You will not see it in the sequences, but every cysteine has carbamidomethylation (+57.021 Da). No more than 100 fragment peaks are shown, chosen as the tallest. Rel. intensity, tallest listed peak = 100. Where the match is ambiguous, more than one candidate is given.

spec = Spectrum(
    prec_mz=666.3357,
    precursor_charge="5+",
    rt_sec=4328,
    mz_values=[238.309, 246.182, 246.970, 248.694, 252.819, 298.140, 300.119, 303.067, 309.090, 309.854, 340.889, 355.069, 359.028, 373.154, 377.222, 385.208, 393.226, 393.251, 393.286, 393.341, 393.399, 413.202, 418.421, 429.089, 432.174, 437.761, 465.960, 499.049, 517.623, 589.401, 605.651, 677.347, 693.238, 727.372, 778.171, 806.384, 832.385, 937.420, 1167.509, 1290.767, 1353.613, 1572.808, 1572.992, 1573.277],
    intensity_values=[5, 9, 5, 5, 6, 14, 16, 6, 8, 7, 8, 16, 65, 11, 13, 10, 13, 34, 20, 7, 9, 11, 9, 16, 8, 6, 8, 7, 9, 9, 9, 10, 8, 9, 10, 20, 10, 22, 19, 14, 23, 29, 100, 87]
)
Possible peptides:
* ALPDSLLAEVNKFYKPGMSVTEMEYHMVK, 90%
PTMs: none
Molecular formula: C150H235N35O44S3
Mass error: +1.0 ppm
Intensity explained: 16%
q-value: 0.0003
Neutral mass: 3326.642 Da
Order not shown by the fragments: A1-M18, S19-V20, T21-E22, Y25-H26, V28-K29
Fragment matches: y11 = 1353.613, y7 = 937.420, y6 = 806.384, y9 = 1167.509, y3 = 377.222, y5 = 677.347, y2 = 246.182

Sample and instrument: Source organism: Schistosoma mansoni. Sample details: material: esophageal fragment; time: adult, 45 days after mouse infection. Protease used: trypsin.